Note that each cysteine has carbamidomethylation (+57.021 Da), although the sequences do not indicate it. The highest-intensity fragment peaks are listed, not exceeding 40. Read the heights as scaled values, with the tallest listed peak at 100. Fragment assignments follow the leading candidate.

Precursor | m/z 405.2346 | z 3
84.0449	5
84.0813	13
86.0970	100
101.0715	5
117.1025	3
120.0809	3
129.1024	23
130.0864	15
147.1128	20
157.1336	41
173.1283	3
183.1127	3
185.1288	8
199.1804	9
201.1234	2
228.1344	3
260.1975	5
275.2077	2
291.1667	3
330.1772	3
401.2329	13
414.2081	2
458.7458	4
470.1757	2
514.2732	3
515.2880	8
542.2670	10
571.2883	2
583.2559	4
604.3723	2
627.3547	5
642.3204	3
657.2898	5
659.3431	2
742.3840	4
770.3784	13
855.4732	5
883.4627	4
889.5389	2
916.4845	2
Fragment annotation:
imm Q-NH3	84.04
imm K-NH3	84.08
imm L/I	86.10
imm Q	101.07
y1-H2O	129.10
y1-NH3	130.09
y1	147.11
a2	157.13
b2	185.13
y2	260.20
y7^2+	401.23
internal-ARDA	414.21
y8^2+	458.75
y9^2+	515.29
y8	916.48
Top hit: ALLDARDAQIK
Assignment confidence: 0.50
Other possibilities: AILDARDAQIK (prob. 0.50)
I/L variants: identical fragment masses.

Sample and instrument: The digesting enzyme was trypsin. The fragmentation method was HCD, and the measurements were made on Q Exactive.